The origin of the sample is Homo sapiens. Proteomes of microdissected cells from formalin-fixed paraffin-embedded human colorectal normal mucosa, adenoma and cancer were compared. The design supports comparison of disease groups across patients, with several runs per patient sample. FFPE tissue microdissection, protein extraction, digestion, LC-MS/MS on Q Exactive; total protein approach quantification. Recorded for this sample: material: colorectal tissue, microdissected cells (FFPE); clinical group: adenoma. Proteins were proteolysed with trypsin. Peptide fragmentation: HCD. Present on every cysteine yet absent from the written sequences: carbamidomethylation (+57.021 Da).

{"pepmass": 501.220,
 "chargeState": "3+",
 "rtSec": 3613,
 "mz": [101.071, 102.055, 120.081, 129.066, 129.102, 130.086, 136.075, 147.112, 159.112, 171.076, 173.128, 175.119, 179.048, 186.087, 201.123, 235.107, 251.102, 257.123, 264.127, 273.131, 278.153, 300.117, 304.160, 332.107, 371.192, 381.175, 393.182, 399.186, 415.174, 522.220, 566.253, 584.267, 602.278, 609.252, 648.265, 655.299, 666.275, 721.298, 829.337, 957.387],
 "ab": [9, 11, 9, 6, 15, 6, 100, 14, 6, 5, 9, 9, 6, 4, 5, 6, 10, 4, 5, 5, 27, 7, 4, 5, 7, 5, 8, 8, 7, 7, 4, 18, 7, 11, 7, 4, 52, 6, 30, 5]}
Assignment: ESTVQGAYGSEDMK
Confidence: 99%
Mods: none
Monoisotopic mass: 1500.6402 Da
Intensity explained: 83%
Bonds covered: 9 of 13
From protein: General transcription factor IIE subunit 1 (GTF2E1, P29083)
Residues: 283-296
Organism: Homo sapiens
Stretches of unproven order: E1-Q5
Fragment annotation:
101.071 → imm. Q
102.055 → a_1+
129.066 → int GA
129.102 → y_1-H2O+
130.086 → y_1-NH3+
136.075 → imm. Y
147.112 → y_1+
173.128 → int TV-CO
186.087 → int QG
201.123 → int TV
235.107 → int AY
257.123 → int QGA
278.153 → y_2+
300.117 → b_3-H2O+
332.107 → int SED
393.182 → y_3+
399.186 → b_4-H2O+
415.174 → y_7++
522.220 → y_4+
584.267 → b_6-H2O+
602.278 → b_6+
609.252 → y_5+
648.265 → y_6-H2O+
655.299 → b_7-H2O+
666.275 → y_6+
829.337 → y_7+
957.387 → y_9+